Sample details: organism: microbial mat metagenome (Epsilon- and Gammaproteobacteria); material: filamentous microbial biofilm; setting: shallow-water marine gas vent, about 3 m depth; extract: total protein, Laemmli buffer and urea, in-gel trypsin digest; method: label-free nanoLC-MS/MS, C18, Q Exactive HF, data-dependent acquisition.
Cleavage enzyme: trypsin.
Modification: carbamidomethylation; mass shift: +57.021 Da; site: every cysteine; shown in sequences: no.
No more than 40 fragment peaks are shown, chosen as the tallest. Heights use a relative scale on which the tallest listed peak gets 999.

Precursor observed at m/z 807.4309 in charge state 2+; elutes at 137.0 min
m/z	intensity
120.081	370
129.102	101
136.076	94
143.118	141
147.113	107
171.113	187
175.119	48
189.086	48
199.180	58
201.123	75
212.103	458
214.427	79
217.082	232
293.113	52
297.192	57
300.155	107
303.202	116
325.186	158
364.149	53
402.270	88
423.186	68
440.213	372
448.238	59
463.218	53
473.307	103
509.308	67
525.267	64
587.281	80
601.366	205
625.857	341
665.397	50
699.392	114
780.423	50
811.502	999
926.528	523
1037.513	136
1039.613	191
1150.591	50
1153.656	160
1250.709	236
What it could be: {"TDFPNIDPIGAAVGVK": 0.99}
Modifications: none
Elemental formula: C73H116N18O23
Monoisotopic mass: 1612.8461 Da
Share of listed intensity explained: 82%
Bond coverage: 11 of 15
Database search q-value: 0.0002
Measured neutral mass: 1612.847 Da
Peaks accounted for: {"147.113": "y1", "303.202": "y3", "402.270": "y4", "473.307": "y5", "601.366": "y7", "811.502": "y9", "926.528": "y10", "1039.613": "y11", "1153.656": "y12", "1250.709": "y13", "625.857": "y13++", "699.392": "y14++", "217.082": "b2", "364.149": "b3", "129.102": "y1-H2O", "189.086": "a2", "143.118": "int IG-CO", "171.113": "int IG", "212.103": "int PN", "325.186": "int PNI", "440.213": "int PNID", "509.308": "int PIGAAV", "120.081": "Imm-F"}